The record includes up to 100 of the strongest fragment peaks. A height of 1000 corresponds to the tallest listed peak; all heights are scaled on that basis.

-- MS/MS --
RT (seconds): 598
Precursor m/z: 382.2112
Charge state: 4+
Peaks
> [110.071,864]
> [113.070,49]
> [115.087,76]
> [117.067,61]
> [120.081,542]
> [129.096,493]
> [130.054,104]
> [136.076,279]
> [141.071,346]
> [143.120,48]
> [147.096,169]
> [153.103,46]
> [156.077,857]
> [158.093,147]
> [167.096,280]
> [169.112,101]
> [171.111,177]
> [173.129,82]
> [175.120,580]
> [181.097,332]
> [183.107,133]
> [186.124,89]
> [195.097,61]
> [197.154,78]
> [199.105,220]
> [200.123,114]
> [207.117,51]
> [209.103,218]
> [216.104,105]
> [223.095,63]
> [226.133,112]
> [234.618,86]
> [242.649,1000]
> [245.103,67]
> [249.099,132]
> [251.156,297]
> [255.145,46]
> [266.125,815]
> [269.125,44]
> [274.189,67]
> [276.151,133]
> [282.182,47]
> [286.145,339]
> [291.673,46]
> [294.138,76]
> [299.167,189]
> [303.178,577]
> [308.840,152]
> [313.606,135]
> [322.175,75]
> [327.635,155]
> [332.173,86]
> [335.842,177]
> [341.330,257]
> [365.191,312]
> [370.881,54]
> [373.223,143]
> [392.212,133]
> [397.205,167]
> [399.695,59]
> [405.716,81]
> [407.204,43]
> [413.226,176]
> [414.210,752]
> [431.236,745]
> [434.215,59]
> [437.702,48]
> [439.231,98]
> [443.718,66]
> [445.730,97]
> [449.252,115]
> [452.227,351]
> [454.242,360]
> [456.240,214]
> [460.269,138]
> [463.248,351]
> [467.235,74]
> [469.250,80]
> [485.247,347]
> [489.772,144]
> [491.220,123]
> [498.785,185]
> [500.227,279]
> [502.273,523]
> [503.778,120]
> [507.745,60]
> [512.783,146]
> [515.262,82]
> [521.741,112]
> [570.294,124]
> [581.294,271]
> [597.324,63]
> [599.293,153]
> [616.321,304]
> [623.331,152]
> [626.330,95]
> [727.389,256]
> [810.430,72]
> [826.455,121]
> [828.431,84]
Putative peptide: [Carbamidomethyl]-AHVSFKPTVAQQR (tentative) / AH[Carbamidomethyl]VSFKPTVAQQR (doubtful)
Measured neutral mass: 1524.816 Da
Labelled peaks under the best match: 110.07 is H immonium, 120.08 is F immonium, 143.12 is int VA-CO, 158.09 is y1-NH3, 171.11 is int VA, 175.12 is y1, 266.13 is b2, 303.18 is y2, 365.19 is b3, 373.22 is int FKP, 413.23 is y3-H2O, 414.21 is y3-NH3, 431.24 is y3, 434.22 is b4-H2O, 452.23 is b4, 454.24 is b8-H2O^2+, 463.25 is b8^2+, 485.25 is y4-NH3, 502.27 is y4, 503.78 is b9-H2O^2+, 512.78 is b9^2+, 599.29 is b5, 727.39 is b6

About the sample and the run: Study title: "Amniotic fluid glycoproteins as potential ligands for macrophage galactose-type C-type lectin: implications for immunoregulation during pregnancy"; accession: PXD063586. Derived from Homo sapiens. Sample details: material: amniotic fluid. Digested with trypsin. Instrument of acquisition: Orbitrap Exploris 480.